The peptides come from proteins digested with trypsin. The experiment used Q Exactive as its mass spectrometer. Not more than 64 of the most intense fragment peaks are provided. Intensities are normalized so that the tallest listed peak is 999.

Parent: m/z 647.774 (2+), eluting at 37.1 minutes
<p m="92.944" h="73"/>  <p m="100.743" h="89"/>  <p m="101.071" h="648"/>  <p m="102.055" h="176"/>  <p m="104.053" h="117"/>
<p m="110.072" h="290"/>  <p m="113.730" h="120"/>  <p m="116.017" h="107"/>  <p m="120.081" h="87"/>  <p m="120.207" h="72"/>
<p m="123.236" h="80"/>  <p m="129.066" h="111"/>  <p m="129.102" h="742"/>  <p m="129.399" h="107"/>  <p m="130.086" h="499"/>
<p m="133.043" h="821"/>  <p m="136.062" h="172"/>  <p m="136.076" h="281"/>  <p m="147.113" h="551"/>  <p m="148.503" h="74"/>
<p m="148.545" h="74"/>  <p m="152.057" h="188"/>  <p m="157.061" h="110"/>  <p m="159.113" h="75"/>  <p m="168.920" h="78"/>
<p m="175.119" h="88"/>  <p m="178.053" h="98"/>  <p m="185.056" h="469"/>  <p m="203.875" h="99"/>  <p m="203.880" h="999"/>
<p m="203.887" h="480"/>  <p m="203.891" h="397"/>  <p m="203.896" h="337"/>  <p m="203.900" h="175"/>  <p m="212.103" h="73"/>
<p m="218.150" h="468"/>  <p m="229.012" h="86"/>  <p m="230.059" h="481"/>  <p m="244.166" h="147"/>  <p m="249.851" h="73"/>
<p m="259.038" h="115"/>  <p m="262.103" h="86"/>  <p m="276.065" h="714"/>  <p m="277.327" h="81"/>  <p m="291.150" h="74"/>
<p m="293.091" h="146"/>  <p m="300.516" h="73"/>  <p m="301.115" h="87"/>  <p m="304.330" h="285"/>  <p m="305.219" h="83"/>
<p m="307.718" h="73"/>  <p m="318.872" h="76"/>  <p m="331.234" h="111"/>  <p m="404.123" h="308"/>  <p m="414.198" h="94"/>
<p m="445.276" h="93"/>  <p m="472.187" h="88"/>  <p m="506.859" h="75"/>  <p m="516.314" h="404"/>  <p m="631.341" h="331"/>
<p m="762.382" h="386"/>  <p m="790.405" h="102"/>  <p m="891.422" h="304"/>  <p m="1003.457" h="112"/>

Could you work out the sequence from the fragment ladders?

For the precursor at m/z 647.774 in charge state 2+, the neutral mass is 1293.533 Da.

y series, read from the C-terminus, starting from water plus a proton (19.018):
y1 147.113: +128.095 = K
y2 218.150: +71.037 = A
y3 331.234: +113.084 = L/I
y4 445.276: +114.042 = N
y5 516.314: +71.038 = A
y6 631.341: +115.027 = D
y7 762.382: +131.041 = M
y8 891.422: +129.040 = E
From the end of the y ladder to the whole peptide (MH+): 403.12 = a gap, not read here

The b ions, taken from the N-terminus, build up from a proton (1.007):
b2 276.065: +275.058 = a gap (could be C(+57.02) + D, in either order)
b3 404.123: +128.058 = Q

Combined: (275.058 Da)QEMDANLAK. These steps give only the mass of each gap. Leu and Ile weigh the same, so both are written L.

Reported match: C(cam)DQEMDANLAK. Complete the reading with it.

275.058: C(cam)D, 275.058 by calculation
Its calculated mass is 1293.533 Da, and the precursor gives 1293.533.

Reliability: 99%
Labelled peaks:
  133.043 a1
  129.102 y1-H2O
  276.065 b2
  101.071 immonium Q
  147.113 y1
  130.086 y1-NH3
  218.150 y2
  516.314 y5
  762.382 y7
  631.341 y6
  404.123 b3
  891.422 y8
  102.055 immonium E
  104.053 immonium M
  331.234 y3
  414.198 internal DANL
  445.276 y4
  301.115 internal DAN